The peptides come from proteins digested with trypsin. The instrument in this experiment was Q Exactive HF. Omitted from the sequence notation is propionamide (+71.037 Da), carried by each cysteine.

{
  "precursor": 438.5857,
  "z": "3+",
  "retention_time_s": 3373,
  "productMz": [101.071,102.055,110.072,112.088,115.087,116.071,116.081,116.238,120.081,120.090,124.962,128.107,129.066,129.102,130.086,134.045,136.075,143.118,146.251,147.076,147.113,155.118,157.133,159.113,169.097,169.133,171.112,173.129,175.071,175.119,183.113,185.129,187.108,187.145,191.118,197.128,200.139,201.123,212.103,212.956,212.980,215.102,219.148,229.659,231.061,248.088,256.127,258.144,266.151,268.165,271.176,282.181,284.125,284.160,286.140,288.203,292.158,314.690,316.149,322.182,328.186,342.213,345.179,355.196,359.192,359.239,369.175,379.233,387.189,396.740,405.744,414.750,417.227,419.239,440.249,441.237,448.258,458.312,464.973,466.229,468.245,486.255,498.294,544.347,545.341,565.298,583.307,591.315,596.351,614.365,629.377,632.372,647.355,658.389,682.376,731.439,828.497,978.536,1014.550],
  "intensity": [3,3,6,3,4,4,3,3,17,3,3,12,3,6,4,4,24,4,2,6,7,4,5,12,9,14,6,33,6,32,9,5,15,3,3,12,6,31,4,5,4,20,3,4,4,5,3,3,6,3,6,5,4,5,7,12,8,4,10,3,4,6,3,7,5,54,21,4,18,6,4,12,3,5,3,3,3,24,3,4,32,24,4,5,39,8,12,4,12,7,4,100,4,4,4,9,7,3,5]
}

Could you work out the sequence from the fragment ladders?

The precursor's neutral mass is 1312.735 Da, given m/z 438.5857 and charge 3+.

y fragments, read from the C-terminus, starting with one water and one proton (19.018):
y1 175.119: +156.101 = R
y2 288.203: +113.084 = L/I
y3 359.239: +71.036 = A
y4 458.312: +99.073 = V
y5 545.341: +87.029 = S
y6 632.372: +87.031 = S
y7 731.439: +99.067 = V
y8 828.497: +97.058 = P
y10 1014.550: +186.053 = a gap (could be A + D, or E + G, in either order)
Going from the last y ion to the whole peptide (MH+): 299.19 = an unread stretch

b series, read from the N-terminus, beginning at a proton (1.007):
b2 201.123: +200.116 = a gap (could be L/I + S, or T + V, in either order)
b 486.255: +285.132 = a gap (could be E + R, or V + W, in either order)
b 583.307: +97.052 = P
b 682.376: +99.069 = V

b 201.123 plus y 1014.550 differs from the neutral mass plus two protons by 99.08 = V

Together the steps give (200.116 Da)V(186.053 Da)PVSSVALR, with each open stretch written as its mass. Read L as L or I.

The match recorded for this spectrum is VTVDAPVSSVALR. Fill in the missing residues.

200.116 Da is VT, whose residues add up to 200.116.
186.053 Da is DA, whose residues add up to 186.064.
Its calculated mass is 1312.735 Da, and the precursor gives 1312.735.

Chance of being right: 0.99
Assigned peaks:
632.372,y6
359.239,y3
545.341,y5
173.129,a2
175.119,y1
468.245,b5-H2O
201.123,b2
486.255,b5
458.312,y4
215.102,int. VD
387.189,int. TVDA
187.108,int. VS
169.133,int. PV-CO
583.307,b6
159.113,int. VS-CO
414.750,y8^2
197.128,int. PV
288.203,y2
316.149,int. TVD
169.097,int. AP
731.439,y7
183.113,b2-H2O
565.298,b6-H2O
828.497,y8
286.140,int. VDA
355.196,int. APVS
614.365,y6-H2O
271.176,y2-NH3
171.112,int. VA
266.151,int. PVS-H2O
147.076,int. SS-CO
342.213,y3-NH3
175.071,int. SS
284.160,int. PVS
157.133,int. AL-CO
1014.550,y10
282.181,b3-H2O
185.129,int. AL
143.118,int. VA-CO
405.744,y8-H2O^2
682.376,b7
229.659,y4^2
284.125,int. DAP
112.088,immonium R-NH3
345.179,int. SSVA
258.144,int. SVA
268.165,int. APV